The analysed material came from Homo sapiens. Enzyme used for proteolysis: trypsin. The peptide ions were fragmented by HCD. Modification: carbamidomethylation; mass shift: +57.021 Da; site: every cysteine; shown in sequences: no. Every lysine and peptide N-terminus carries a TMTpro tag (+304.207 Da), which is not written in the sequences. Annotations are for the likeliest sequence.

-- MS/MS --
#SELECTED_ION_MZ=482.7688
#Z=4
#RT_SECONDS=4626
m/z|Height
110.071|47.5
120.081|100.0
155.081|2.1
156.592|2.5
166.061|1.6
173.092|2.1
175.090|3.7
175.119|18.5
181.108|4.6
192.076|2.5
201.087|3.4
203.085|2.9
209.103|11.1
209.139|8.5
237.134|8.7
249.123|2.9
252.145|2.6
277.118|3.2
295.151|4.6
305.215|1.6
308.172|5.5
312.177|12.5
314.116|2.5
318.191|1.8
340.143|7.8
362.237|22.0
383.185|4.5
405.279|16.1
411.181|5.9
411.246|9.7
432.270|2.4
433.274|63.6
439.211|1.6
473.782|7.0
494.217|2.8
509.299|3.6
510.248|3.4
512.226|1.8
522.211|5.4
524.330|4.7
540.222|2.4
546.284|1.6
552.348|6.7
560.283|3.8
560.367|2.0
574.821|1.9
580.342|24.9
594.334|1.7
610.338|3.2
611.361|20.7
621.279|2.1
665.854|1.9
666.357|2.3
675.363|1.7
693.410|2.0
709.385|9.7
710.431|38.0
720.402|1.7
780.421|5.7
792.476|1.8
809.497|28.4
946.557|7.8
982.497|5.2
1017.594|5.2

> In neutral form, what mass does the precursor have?
Take the m/z, subtract 1.00728, multiply what remains by 4, and you get 1927.046 Da.

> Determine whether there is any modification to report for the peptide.
No, nothing to report.

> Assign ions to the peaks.
y1	175.119
y2	312.177
y2++	156.592
y3	411.246
y4	524.330
y5	611.361
y6	710.431
y7	809.497
y8	946.557
y8++	473.782
y9	1017.594
y9++	509.299
y10++	574.821
y11++	610.338
b1	362.237
b2	433.274
b3	580.342
b4	709.385
b5	780.421
b7	982.497
b8++	560.283
y2-NH3	295.151
y5-NH3	594.334
y6-NH3	693.410
y7-NH3	792.476
y12-H2O++	665.854
a2	405.279
a3	552.348
int. EA-CO	173.092
int. AM-CO	175.090
int. AH-CO	181.108
int. EA	201.087
int. AM	203.085
int. AH	209.103
int. HV-CO	209.139
int. HV	237.134
int. FE-CO	249.123
int. FE	277.118
int. AHV	308.172
int. MAH	340.143
int. AMAH	411.181
int. MAHV	439.211
imm(H)	110.071
imm(F)	120.081
tag ion	305.215
y12-H2O++ iso1	666.357

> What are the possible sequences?
GAFEAMAHVVSLVHR
How sure: very high, 99%

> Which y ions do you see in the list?
y1, y2, y3, y4, y5, y6, y7, y8, y9, y10 and y11.

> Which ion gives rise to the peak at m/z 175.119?
m/z 175.119 is identified as y1, representing the last residue (R), charge 1+.

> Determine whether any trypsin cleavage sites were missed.
Zero missed sites.

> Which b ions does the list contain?
b1, b2, b3, b4, b5, b7 and b8.